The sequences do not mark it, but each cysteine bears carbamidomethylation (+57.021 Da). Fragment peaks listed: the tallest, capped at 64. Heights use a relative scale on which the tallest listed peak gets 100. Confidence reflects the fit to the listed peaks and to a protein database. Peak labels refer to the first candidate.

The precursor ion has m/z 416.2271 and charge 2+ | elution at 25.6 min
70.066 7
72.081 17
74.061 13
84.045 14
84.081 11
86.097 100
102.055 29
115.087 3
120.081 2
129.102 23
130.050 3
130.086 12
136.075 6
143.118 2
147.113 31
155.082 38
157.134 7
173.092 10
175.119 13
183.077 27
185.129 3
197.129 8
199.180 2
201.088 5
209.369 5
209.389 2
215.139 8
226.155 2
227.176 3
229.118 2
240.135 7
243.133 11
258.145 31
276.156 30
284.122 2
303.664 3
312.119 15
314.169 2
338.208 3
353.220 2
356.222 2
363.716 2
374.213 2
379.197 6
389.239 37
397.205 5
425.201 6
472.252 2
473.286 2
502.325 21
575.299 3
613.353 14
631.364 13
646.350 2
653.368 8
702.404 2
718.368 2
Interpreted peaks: y1+ +K (147.113), y2+ +E (276.156), y3+ +L (389.239), y4+ +L (502.325), y5+ +E (631.364), y6+ +A (702.404), b2+ +EA (201.088), y1-H2O+ (129.102), y1-NH3+ (130.086), y2-H2O+ (258.145), y5-H2O+ (613.353), b2-H2O+ (183.077), b3-H2O+ (312.119), b4-H2O+ (425.201), a1+ (102.055), a2+ (173.092), int(LL-CO) (199.180), int(EL-CO) (215.139), int(LL) (227.176), int(EL) (243.133), int(AEL) (314.169), immonium E-H2O (84.045), immonium K-NH3 (84.081), immonium L/I (86.097)
Peptide candidates:
1. EAELLEK | firm
Modified residues: none | Calculated mass: 830.4385 Da | Backbone bonds with an ion: 6 of 6 | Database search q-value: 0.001 | Residues whose order the peaks leave open: none

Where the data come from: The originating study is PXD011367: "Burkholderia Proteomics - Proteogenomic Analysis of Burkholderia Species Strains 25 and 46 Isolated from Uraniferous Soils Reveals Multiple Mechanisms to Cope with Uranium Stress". The specimen is from Burkholderia sp. H5.7(2011). Conditions of this sample: strain: SRS-46; genome: SAMN08567954; material: cells; treatment: untreated (no uranium); dose: 0 µM uranium; time: 1 day; medium: 4 M medium with 0.04% yeast extract. Digestion protease: trypsin. Spectra from Q Exactive.